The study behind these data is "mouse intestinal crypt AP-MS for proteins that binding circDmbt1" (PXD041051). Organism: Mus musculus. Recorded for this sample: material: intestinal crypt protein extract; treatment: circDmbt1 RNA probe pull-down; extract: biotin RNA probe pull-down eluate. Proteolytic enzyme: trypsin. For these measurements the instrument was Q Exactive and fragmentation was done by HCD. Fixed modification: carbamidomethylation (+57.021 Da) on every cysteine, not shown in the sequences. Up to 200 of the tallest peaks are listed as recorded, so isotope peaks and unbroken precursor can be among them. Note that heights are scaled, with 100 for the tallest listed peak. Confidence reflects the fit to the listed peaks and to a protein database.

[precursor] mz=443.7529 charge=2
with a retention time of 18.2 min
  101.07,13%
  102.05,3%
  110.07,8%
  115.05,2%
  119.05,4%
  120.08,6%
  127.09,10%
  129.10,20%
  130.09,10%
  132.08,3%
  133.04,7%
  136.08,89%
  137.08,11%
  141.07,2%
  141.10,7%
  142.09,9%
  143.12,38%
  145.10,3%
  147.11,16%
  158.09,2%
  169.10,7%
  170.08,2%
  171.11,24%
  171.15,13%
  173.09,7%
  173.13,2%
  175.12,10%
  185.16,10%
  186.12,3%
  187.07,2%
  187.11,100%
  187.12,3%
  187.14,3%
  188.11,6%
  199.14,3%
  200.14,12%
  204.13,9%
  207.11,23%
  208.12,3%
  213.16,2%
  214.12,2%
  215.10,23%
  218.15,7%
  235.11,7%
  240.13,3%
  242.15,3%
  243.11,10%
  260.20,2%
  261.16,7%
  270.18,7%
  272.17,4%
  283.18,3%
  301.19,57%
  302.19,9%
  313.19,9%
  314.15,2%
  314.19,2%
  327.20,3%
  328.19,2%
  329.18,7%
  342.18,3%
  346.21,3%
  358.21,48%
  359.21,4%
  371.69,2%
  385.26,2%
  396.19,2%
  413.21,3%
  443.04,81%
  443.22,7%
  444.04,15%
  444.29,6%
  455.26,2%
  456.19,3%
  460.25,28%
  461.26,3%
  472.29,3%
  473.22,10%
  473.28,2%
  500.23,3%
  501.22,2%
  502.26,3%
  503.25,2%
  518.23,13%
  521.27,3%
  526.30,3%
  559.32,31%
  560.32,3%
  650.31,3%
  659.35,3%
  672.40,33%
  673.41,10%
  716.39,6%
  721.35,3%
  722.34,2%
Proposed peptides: {"DVIVNQAK": "firm, 99%"}
Modified residues: none | Monoisotopic mass: 885.4920 Da | Precursor error: -0.8 ppm | Intensity explained: 33% | From protein: Echinoderm microtubule-associated protein-like 4 (Eml4, Q3UMY5) | Position in protein: 217-224 | Organism: Mus musculus | Observed mass: 885.491 Da
Matched peaks: imm Q at 101.07 | y1-H2O at 129.10 | y1-NH3 at 130.09 | y1 at 147.11 | a2 at 187.11 | a2 M+1 at 188.11 | y2-H2O at 200.14 | b2 at 215.10 | y2 at 218.15 | int IVN at 327.20 | y3-NH3 at 329.18 | int VNQ at 342.18 | y3 at 346.21 | int VNQA at 413.21 | int IVNQ at 455.26 | y4 at 460.25 | y4 M+1 at 461.26 | y5 at 559.32 | y5 M+1 at 560.32 | y6 at 672.40 | y6 M+1 at 673.41